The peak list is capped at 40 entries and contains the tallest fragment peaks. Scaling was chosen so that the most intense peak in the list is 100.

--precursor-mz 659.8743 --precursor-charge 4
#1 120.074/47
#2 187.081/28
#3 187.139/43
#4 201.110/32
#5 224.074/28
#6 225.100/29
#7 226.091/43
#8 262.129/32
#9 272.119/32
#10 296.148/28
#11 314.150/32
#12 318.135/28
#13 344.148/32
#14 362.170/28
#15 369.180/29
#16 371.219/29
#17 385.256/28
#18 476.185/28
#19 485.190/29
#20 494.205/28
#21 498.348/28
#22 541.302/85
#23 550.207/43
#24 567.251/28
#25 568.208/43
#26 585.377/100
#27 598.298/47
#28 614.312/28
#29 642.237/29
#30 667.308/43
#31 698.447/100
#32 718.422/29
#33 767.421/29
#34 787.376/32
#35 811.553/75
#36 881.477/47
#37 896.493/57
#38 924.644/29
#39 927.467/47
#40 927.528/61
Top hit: GRGGNVWLSPVGC[+57.0215]ALSTLLISIPLR
Confidence: strong
Elemental formula: C118H198N34O32S
Calculated monoisotopic mass: 2635.4632 Da
Bonds covered: 6 of 24
From protein: Biotin--protein ligase (HLCS, P50747)
Species: Homo sapiens
Order not fixed by the main ion series: G1-S9, P10-L18, P23-R25
Assignments: y_6 698.447; y_5 585.377; y_7 811.553; b_9 927.467; y_3 385.256; y_4 498.348

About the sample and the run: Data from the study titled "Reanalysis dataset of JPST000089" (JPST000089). The sample under study is from Homo sapiens. Conditions of this sample: strain: TIG-120; material: dermal fibroblast cells. Enzymatic digestion was performed using trypsin. Data were collected on TripleTOF 5600.